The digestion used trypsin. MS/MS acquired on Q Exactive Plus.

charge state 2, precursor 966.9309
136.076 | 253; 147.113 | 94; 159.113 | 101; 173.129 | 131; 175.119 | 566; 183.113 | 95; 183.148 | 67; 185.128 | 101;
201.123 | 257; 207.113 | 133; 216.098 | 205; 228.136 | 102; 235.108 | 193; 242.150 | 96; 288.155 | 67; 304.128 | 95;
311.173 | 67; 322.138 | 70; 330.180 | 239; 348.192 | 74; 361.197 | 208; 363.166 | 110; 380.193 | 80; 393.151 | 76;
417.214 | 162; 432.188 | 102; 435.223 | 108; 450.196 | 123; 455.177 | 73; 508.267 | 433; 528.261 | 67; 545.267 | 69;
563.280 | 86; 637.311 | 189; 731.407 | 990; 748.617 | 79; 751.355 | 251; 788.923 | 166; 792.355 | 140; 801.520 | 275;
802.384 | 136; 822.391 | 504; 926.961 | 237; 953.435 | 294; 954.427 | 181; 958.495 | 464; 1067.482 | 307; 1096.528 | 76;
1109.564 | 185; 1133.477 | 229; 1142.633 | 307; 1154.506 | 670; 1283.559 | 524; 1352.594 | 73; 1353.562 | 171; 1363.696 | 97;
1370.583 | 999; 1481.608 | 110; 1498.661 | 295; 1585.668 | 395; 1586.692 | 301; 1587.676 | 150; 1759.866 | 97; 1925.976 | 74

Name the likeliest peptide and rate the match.
LSFSQSESNMANEFWR (prob. 0.99)

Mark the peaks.
y1 175.119, y2 361.197, y3 508.267, y4 637.311, y5 751.355, y6 822.391, y7 953.435, y8 1067.482, y9 1154.506, y10 1283.559, y11 1370.583, y13 1585.668, b2 201.123, b3 348.192, b4 435.223, b5 563.280, y11-NH3 1353.562, y12-NH3 1481.608, b2-H2O 183.113, b3-H2O 330.180, b4-H2O 417.214, b5-H2O 545.267, a2 173.129, int SF-CO 207.113, int SQ 216.098, int SF 235.108, int SFS-H2O 304.128, int SFS 322.138, int FSQ 363.166, int SFSQ 450.196

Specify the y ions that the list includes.
y1, y2, y3, y4, y5, y6, y7, y8, y9, y10, y11 and y13.

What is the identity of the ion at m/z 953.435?
m/z 953.435 is y7: the last 7 residues (MANEFWR), charge 1+.